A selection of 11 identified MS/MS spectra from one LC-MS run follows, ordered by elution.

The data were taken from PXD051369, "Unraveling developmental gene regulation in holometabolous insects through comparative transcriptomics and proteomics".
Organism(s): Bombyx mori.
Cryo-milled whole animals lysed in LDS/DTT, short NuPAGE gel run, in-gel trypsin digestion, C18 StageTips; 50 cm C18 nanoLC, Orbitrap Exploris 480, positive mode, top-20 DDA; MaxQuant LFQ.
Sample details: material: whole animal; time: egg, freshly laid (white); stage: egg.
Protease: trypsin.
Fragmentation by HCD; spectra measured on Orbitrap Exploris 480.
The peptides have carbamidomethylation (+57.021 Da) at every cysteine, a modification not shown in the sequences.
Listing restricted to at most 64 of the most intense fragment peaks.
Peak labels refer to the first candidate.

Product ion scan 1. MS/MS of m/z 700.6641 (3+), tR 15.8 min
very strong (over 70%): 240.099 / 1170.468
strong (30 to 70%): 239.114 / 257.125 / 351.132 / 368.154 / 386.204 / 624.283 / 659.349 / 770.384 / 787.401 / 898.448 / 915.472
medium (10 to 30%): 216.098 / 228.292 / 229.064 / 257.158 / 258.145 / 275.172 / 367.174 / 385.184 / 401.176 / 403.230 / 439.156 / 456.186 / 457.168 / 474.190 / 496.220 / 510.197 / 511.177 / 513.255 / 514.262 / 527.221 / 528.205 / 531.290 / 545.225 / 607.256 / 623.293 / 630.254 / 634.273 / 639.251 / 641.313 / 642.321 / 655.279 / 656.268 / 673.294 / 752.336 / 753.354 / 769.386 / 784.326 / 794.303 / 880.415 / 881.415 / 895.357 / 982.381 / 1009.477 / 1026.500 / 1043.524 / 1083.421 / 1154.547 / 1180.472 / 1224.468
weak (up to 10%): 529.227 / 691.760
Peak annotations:
216.10 internal-NT
257.13 internal-QQ
258.15 y_2-17
275.17 y_2
385.18 internal-QQQ
386.20 y_3-17
401.18 internal-NNTA
403.23 y_3
456.19 b_5-18
457.17 b_5-17
474.19 b_5
514.26 y_4-17
527.22 b_6-18
528.21 b_6-17
531.29 y_4
545.23 b_6
642.32 y_5-17
655.28 b_7-18
656.27 b_7-17
659.35 y_5
673.29 b_7
770.38 y_6-17
784.33 b_8-17
787.40 y_6
898.45 y_7-17
915.47 y_7
1026.50 y_8-17
1043.52 y_8
1154.55 y_9-17
Possible identities:
1) GSNNTAQQQQQQQQQQQK (99%)

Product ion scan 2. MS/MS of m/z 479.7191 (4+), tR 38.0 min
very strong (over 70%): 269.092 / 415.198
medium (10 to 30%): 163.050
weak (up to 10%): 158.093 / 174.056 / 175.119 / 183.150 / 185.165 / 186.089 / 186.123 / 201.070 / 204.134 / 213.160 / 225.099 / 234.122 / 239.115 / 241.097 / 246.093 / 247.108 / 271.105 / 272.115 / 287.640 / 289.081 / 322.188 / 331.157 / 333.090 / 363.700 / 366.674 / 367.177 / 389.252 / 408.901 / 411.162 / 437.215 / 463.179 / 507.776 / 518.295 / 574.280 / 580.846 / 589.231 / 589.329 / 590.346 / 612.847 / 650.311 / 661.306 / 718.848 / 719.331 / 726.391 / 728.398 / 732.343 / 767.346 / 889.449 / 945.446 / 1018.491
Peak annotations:
158.09 y_1-17
175.12 y_1
186.12 y_3-18^2
246.09 b_2
363.70 y_6^2
389.25 y_3
518.30 y_4
589.33 y_5
650.31 y_11^2
718.85 y_12^2
726.39 y_6
889.45 y_7
1018.49 y_8
Possible identities:
1) MNFSHGSHEYHAETIR (90%)

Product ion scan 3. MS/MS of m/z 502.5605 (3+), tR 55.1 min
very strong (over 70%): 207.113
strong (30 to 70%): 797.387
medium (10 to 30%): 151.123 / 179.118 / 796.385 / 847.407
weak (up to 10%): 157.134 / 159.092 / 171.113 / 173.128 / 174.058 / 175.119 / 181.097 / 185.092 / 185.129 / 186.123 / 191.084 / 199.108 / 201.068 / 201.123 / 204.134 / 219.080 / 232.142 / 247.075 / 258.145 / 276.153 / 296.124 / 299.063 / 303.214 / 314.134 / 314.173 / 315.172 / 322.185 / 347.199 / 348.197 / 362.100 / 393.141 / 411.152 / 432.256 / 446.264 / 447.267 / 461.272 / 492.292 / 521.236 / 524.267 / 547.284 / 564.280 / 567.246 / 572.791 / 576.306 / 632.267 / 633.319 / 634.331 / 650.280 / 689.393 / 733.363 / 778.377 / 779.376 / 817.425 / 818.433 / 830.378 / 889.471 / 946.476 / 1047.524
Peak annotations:
159.09 Imm-W
175.12 y_1
219.08 a_2
247.08 b_2
303.21 y_2
362.10 b_3
432.26 y_3
524.27 y_8^2
547.28 y_4
564.28 y_9-17^2
572.79 y_9^2
733.36 y_5
830.38 y_6-17
847.41 y_6
946.48 y_7
1047.52 y_8
Possible identities:
1) MDDPTVNWDEKR (99%)

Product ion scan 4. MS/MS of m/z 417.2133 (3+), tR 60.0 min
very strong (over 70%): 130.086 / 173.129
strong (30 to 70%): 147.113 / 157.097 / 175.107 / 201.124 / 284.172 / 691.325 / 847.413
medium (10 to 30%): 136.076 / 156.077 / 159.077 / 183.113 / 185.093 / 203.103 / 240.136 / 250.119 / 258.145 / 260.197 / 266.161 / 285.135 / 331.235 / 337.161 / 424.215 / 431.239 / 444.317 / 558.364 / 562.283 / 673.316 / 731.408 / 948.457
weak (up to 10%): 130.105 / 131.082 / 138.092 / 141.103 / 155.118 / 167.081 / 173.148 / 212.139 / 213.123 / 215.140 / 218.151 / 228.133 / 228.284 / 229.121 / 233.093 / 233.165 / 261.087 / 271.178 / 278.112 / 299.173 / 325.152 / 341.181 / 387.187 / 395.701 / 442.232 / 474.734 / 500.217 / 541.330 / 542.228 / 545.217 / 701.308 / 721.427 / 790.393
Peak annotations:
130.09 y_1-17
131.08 internal-TG-28
147.11 y_1
157.10 internal-GV
159.08 internal-TG
173.13 internal-TV-28
175.11 a_2
183.11 internal-TV-18
185.09 b_2-18
201.12 internal-TV
203.10 b_2
229.12 internal-VE
240.14 internal-VTG-18
258.15 internal-VTG
266.16 y_2-18
284.17 y_2
285.14 internal-FH
337.16 y_5-18^2
387.19 y_6-17^2
395.70 y_6^2
424.22 y_7^2
431.24 y_3
442.23 b_5-18
474.73 y_8^2
545.22 internal-EMFH
562.28 y_4
673.32 y_5-18
691.33 y_5
790.39 y_6
847.41 y_7
948.46 y_8
Possible identities:
1) TTVTGVEMFHK (99%)

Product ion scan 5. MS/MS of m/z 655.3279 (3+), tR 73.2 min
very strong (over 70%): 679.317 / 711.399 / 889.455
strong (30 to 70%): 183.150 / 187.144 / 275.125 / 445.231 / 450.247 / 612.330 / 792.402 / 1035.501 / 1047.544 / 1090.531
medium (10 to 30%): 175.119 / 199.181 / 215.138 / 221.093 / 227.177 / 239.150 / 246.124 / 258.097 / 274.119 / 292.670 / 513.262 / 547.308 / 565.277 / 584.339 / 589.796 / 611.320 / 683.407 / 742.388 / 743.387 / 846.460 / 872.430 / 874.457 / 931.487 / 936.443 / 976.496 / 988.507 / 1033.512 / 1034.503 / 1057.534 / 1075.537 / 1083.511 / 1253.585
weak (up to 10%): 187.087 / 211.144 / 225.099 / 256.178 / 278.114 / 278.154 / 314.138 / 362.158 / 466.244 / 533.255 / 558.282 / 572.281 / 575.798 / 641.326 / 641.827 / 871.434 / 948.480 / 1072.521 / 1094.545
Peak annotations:
175.12 y_1
183.15 internal-PI-28
211.14 internal-PI
221.09 internal-YG
239.15 b_2-17
256.18 b_2
278.11 internal-YGG
445.23 y_7^2
450.25 y_3
466.24 b_8^2
513.26 b_4
565.28 y_4
584.34 a_5
612.33 b_5
679.32 y_5
683.41 a_6
711.40 b_6
792.40 y_6
872.43 y_7-17
874.46 b_7
889.46 y_7
931.49 b_8
976.50 y_8
988.51 b_9
1033.51 y_9
1047.54 a_10
1057.53 b_10-18
1072.52 y_10-18
1075.54 b_10
1090.53 y_10
1253.59 y_11
Possible identities:
1) VRPCVVYGGSPINDQFR (90%)

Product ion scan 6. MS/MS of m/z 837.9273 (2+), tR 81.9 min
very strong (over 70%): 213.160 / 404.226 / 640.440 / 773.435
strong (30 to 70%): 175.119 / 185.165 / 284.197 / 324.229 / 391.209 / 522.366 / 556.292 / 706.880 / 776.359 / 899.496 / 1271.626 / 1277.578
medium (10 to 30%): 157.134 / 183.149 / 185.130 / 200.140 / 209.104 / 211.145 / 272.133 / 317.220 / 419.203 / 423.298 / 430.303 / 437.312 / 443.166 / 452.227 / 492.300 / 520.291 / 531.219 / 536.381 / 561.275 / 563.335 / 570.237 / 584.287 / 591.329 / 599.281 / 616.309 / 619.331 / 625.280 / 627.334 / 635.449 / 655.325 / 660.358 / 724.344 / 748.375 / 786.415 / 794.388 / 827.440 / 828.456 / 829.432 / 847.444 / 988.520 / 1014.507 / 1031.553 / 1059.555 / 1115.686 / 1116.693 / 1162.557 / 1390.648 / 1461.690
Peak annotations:
175.12 y_1
284.20 internal-IGI
391.21 a_3
404.23 y_4
419.20 b_3
531.22 b_4-17
599.28 y_6-17
616.31 y_6
706.88 y_13^2
776.36 b_6
786.42 y_8
899.50 y_9
1031.55 a_9
1059.56 b_9
1271.63 b_11
Possible identities:
1) FDREIDIGIPDATGR (99%)

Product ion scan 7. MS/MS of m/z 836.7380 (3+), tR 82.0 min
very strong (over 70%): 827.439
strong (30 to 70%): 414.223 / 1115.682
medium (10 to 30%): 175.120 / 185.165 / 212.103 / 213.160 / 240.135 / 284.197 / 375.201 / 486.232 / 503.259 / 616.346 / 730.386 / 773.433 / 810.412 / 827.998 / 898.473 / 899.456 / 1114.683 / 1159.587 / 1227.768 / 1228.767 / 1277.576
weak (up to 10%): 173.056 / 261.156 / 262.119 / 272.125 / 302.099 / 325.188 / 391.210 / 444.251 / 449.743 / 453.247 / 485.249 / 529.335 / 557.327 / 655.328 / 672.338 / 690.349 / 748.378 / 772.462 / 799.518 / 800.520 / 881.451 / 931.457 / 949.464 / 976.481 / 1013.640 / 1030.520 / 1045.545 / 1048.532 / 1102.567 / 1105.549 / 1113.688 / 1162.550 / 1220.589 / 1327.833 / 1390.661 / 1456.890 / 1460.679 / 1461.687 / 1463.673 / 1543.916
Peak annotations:
173.06 internal-GD
212.10 internal-PN
240.14 b_2-18
261.16 y_2
262.12 internal-GGF
272.13 internal-VGD
302.10 internal-GDE
325.19 internal-PNI
375.20 y_3
414.22 y_7^2
449.74 y_8^2
453.25 internal-PNIQ
485.25 y_4-18
486.23 y_4-17
503.26 y_4
616.35 y_5
672.34 b_6-18
690.35 b_6
730.39 y_6
810.41 y_7-17
827.44 y_7
881.45 y_8-17
898.47 y_8
931.46 b_9-18
949.46 b_9
1030.52 b_10-18
1045.55 y_9
1048.53 b_10
1102.57 y_10
1105.55 b_11
1159.59 y_11
1220.59 b_12
1460.68 y_14
1463.67 b_15
Possible identities:
1) EKFGLDSTAVGDEGGFAPNIQNNK (99%)

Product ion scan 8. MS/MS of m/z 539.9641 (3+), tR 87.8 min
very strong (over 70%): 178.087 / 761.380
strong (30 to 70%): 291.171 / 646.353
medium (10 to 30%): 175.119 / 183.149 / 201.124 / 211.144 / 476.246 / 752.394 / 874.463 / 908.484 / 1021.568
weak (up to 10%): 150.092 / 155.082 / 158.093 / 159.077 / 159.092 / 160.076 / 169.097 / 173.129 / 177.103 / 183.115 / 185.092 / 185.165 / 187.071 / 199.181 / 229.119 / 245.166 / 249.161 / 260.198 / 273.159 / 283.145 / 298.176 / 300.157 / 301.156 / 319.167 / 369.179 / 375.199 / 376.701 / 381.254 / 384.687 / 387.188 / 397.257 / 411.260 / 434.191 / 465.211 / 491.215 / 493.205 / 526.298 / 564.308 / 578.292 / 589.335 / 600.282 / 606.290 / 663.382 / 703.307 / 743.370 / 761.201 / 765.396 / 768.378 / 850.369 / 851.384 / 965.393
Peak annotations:
159.08 a_2
187.07 b_2
260.20 y_2
300.16 b_3
319.17 y_5-18^2
369.18 b_4-18
376.70 y_6^2
387.19 b_4
397.26 y_3
526.30 y_4
752.39 y_6
908.48 y_8
1021.57 y_9
Possible identities:
1) ADLSPILGVPEEHIK (90%)

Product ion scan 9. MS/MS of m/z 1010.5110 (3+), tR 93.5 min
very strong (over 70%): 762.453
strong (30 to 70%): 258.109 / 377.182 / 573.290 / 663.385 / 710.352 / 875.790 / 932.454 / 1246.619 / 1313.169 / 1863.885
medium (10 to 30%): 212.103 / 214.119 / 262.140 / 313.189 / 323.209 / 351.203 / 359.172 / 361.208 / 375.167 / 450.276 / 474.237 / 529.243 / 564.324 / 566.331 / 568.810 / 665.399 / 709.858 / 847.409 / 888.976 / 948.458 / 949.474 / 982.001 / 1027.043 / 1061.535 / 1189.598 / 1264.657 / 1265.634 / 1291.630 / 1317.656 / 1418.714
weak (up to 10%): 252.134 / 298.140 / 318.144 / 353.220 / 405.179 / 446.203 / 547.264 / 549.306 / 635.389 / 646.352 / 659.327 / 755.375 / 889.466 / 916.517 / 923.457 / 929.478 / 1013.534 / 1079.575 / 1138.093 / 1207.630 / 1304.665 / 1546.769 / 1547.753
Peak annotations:
214.12 internal-VN
252.13 internal-PPG
258.11 b_3
262.14 y_2
313.19 internal-VVN
318.14 internal-PGY
351.20 internal-PPGV
353.22 internal-PGVV
361.21 y_3
375.17 internal-PGYG
377.18 a_4
405.18 b_4
446.20 internal-PGYGA
450.28 internal-PPGVV
566.33 internal-PGVVNV
573.29 y_5
659.33 y_13^2
709.86 y_14^2
710.35 y_6
755.38 b_8
847.41 y_7
923.46 y_19-18^2
932.45 y_19^2
948.46 y_8
982.00 y_20^2
1061.54 y_9
1138.09 y_23^2
1189.60 y_11
1246.62 y_12
1264.66 y_26^2
1304.67 y_27-17^2
1313.17 y_27^2
1317.66 y_13
1418.71 y_14
1546.77 y_16
1863.89 y_19
Possible identities:
1) EAGFPPGVVNVVPGYGATAGGALTHHPDVDK (99%)

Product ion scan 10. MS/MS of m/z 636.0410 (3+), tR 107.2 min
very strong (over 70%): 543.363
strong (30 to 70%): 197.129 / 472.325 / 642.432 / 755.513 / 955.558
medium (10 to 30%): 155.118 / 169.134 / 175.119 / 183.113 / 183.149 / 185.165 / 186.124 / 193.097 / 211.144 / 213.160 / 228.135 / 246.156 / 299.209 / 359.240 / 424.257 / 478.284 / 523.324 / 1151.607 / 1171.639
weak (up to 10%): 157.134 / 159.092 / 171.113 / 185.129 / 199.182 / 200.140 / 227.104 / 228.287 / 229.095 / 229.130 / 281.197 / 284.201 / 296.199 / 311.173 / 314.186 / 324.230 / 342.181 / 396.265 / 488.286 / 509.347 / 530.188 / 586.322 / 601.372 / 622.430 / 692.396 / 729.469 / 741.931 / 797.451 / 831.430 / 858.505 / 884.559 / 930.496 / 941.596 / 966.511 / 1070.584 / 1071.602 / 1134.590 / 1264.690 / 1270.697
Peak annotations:
157.13 internal-AL-28
171.11 internal-VA
175.12 y_1
183.15 internal-LP-28
185.13 internal-AL
185.17 internal-LV-28
186.12 b_2
200.14 internal-IN-28
211.14 internal-LP
213.16 internal-LV
228.14 internal-IN
229.10 internal-NN
229.13 y_2-17
246.16 y_2
281.20 b_3-18
299.21 b_3
324.23 internal-LPI
342.18 internal-INN
359.24 y_3
396.27 b_4
472.33 y_4
509.35 b_5
543.36 y_5
622.43 b_6
642.43 y_6
755.51 y_7
884.56 y_8
1134.59 b_11-17
1151.61 b_11
1264.69 b_12
Possible identities:
1) GKLPIINNDGELVALIAR (99%)

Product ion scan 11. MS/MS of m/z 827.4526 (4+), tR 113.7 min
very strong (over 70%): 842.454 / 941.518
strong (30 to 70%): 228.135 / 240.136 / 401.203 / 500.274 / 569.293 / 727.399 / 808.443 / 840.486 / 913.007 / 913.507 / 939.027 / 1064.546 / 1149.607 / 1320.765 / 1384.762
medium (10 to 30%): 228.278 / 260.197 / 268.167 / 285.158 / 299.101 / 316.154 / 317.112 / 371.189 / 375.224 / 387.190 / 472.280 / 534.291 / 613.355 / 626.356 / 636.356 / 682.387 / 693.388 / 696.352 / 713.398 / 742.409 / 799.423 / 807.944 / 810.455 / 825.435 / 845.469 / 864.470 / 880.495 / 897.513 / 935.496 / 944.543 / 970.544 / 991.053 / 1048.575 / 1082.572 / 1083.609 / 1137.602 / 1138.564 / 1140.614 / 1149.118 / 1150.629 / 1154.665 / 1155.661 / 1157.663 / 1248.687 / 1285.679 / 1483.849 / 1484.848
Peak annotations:
228.14 internal-IN
260.20 y_2
268.17 b_3-18
285.16 internal-NIG
316.15 internal-TDV
317.11 internal-GGSD
401.20 b_4
472.28 a_5
500.27 b_5
613.36 b_6
696.35 internal-PYANHL
727.40 b_7
742.41 y_13^2
799.42 y_14-17^2
807.94 y_14^2
808.44 y_14^2 iso1
825.44 y_7-17
840.49 b_8
842.45 y_7
864.47 y_15^2
880.50 b_9-17
897.51 b_9
913.01 y_16^2
913.51 y_16^2 iso1
941.52 y_17^2
970.54 y_8
991.05 y_18^2
1048.58 y_19^2
1149.12 y_22^2
1154.67 y_10
1155.66 y_10 iso1
1384.76 y_12
1483.85 y_13
1484.85 y_13 iso1
Possible identities:
1) AITDVINIGIGGSDVGPLMVTEALKPYANHLK (99%)